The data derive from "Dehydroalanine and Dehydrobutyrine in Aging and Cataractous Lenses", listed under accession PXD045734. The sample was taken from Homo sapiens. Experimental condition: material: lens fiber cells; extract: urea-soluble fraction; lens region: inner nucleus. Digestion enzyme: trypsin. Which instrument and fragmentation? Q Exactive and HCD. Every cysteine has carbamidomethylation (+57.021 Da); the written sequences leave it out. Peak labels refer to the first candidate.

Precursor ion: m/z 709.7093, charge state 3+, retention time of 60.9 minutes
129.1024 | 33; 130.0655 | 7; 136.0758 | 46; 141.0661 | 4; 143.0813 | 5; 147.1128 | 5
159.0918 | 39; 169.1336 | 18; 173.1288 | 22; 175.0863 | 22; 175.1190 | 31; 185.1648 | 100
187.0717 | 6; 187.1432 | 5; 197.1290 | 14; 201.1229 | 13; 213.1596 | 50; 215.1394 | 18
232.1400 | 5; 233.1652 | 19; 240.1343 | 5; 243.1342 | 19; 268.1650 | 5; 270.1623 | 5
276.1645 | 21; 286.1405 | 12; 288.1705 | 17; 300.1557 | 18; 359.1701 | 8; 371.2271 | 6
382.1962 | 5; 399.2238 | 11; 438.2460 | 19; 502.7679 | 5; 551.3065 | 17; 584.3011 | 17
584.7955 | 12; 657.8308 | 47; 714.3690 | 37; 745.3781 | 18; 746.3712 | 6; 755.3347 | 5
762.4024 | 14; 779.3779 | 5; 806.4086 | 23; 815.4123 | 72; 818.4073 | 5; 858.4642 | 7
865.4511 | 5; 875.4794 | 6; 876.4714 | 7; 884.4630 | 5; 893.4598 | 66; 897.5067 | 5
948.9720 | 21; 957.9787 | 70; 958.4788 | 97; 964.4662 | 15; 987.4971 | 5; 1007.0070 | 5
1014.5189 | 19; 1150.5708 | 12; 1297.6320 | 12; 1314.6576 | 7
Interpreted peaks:
175.1190: y1 +R
232.1400: y2 +G
551.3065: y4 +YR
762.4024: y6 +PN
875.4794: y7 +L
438.2460: y7++
502.7679: y8++ +E
584.3011: y9++ +Y
1314.6576: y10 +F
657.8308: y10++
714.3690: y11++ +I
815.4123: y12++ +W(+15.99)
893.4598: y14++ +GV
957.9787: y15++ +E
1014.5189: y16++ +L
213.1596: b2 +VL
399.2238: b4 +EG
745.3781: y6-NH3
858.4642: y7-NH3
987.4971: y8-NH3
1150.5708: y9-NH3
1297.6320: y10-NH3
806.4086: y12-H2O++
948.9720: y15-H2O++
185.1648: a2
371.2271: a4
187.0717: int. EG
215.1394: int. LE-CO
243.1342: int. LE
286.1405: int. EGV
300.1557: int. LEG
359.1701: int. GVW(+15.99)
136.0758: immonium Y
159.0918: immonium W
958.4788: y15++ M+1
Sequence: VLEGVW(+15.99)IFYELPNYRGR
Reliability: 90%
Other contenders: nothing close
Formula: C101H147N25O26 | Precursor error: +5.2 ppm | Share of listed intensity explained: 76% | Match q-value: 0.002 | Protein: Gamma-crystallin S (CRYGS, P22914) | Protein positions: 132-148 | Order taken from the database: P12-N13, Y14-R15